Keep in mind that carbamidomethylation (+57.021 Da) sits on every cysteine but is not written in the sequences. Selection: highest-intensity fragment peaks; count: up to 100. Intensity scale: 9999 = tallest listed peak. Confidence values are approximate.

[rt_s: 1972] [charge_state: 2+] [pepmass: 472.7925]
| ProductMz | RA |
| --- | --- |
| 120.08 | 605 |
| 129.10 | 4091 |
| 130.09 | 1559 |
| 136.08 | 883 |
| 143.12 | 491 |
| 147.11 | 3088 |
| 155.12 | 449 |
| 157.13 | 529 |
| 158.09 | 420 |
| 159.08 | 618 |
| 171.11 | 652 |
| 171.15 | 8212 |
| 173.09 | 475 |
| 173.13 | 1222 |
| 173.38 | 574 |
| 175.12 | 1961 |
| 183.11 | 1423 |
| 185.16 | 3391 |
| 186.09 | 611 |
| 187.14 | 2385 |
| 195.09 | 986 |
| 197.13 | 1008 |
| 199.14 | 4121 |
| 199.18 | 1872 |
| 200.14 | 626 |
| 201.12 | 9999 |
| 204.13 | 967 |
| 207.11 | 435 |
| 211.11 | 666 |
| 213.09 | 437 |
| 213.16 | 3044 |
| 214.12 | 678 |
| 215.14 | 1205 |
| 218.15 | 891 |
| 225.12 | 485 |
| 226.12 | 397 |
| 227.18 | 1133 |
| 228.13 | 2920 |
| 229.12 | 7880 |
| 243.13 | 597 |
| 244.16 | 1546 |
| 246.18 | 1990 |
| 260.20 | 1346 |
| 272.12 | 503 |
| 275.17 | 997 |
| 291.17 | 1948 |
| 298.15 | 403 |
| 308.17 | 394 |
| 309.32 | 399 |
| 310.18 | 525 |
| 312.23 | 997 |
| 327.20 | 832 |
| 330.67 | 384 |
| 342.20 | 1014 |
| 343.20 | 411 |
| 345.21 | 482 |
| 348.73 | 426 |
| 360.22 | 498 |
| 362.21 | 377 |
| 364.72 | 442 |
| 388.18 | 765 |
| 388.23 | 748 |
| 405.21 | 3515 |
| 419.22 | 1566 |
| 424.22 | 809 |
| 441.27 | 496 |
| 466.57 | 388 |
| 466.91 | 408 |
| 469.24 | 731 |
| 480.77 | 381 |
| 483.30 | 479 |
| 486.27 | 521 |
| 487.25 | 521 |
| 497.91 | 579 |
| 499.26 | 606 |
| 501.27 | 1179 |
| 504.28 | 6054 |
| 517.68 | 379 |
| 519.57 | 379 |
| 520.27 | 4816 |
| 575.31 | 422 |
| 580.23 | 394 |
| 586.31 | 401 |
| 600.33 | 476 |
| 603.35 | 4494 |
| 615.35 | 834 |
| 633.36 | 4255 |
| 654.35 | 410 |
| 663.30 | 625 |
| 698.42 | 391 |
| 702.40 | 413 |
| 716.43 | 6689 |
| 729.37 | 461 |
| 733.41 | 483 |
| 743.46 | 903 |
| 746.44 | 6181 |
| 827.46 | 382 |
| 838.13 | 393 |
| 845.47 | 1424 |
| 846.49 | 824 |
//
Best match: VVILTGSGAK
How sure: 99%
Other possibilities: nothing close
Calculated monoisotopic mass: 943.5702 Da; Mass error: +0.2 ppm; Matched intensity: 36%; Bonds covered: 8 of 9; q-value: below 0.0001; Precursor neutral mass: 943.570 Da; Order not shown by the fragments: none
Peak labels: y1-H2O (129.10); y1-NH3 (130.09); y1 (147.11); a2 (171.15); b2 (199.14); y2-H2O (200.14); y2-NH3 (201.12); y2 (218.15); y3 (275.17); b3 (312.23); y4 (362.21); y8-H2O 2+ (364.72); y5 (419.22); y6 (520.27); y7-H2O (615.35); y7 (633.36); y8 (746.44)

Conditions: Conditions of this sample: organism: human gut microbiota; material: fecal microbes (stool). Proteins were proteolysed with trypsin. Fragment spectra were generated by HCD and measured on Orbitrap Fusion.